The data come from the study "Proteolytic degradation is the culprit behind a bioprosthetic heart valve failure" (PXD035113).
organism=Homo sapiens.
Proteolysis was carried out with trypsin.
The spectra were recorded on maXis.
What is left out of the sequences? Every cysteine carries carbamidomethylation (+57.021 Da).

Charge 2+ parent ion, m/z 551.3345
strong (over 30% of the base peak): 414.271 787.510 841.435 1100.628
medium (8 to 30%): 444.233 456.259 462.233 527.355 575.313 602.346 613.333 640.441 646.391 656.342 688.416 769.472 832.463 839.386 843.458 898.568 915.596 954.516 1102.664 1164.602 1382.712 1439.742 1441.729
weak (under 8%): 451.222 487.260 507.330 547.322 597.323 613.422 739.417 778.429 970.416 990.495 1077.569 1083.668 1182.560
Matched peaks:
414.271 y4
527.355 y5 +I
640.441 y6 +I
787.510 y7 +F
915.596 y8 +K
462.233 b4
575.313 b5 +I
688.416 b6 +I
898.568 y8-17
444.233 b4-18
547.322 a5
Candidates:
- ADKFIIPGLK (confidence 90%)
Modified residues: none | Chemical formula: C53H88N12O13 | Calculated monoisotopic mass: 1100.6594 Da | Mass error: -4.5 ppm | Explained intensity: 36% | Protein: Apolipoprotein B-100 (APOB, P04114) | Protein positions: 3727-3736 | Protein's organism: Homo sapiens